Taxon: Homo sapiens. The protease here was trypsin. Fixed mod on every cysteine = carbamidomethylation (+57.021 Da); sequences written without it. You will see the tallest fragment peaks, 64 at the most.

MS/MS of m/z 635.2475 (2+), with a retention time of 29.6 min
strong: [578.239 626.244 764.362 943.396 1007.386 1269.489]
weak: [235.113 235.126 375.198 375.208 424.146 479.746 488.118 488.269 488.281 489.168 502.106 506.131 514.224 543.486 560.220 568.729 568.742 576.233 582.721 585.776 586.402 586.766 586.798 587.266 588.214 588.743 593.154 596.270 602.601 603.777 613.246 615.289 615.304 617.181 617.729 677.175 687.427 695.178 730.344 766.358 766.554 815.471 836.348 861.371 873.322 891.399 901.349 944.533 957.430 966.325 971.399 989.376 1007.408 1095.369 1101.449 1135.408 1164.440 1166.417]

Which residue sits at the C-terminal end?
Arginine, written R.

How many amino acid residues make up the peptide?
Its length is 9 residues.

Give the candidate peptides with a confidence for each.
{"DFY[Phospho]EM[Oxidation]LAER": "99%"}

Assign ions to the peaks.
375.198 -> y3+, 488.281 -> y4+, 764.362 -> y6+, 1007.386 -> y7+, 506.131 -> b3+, 966.325 -> b7+, 1095.369 -> b8+, 989.376 -> y7-H2O+, 568.729 -> y8-H2O++, 488.118 -> b3-H2O+, 626.244 -> precursor-H2O++, 1269.489 -> precursor+